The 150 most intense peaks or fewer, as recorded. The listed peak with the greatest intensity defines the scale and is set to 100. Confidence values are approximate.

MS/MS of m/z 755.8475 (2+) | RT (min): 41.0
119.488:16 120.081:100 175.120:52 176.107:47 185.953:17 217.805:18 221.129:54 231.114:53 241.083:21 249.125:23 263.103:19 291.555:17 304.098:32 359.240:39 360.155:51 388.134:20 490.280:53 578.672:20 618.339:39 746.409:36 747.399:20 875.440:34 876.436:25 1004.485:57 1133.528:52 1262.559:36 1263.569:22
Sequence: FTEEEEQQMK[Propionyl]R
Probability: 90%
Modified residues: propionylation on K10
Chemical formula: C63H99N17O24S
Monoisotopic mass: 1509.6770 Da
Precursor mass error: +2.3 ppm
Intensity explained: 77%
Backbone bonds with an ion: 9 of 10
Protein's organism: Mus musculus
Observed mass: 1509.680 Da
Identified fragments:
m/z 120.08: immonium F
m/z 1004.49: y_7
m/z 221.13: a_2
m/z 490.28: y_3
m/z 231.11: b_2-H2O
m/z 175.12: y_1
m/z 1133.53: y_8
m/z 360.16: b_3-H2O
m/z 359.24: y_2
m/z 618.34: y_4
m/z 746.41: y_5
m/z 1262.56: y_9
m/z 875.44: y_6
m/z 876.44: y_6 isotope
m/z 249.13: b_2
m/z 1263.57: y_9 isotope
m/z 388.13: int. EEE

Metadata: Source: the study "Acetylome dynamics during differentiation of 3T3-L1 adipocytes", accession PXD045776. The sample material stems from Mus musculus. The protease here was trypsin. The mass spectrometer used for acquisition was Q Exactive HF.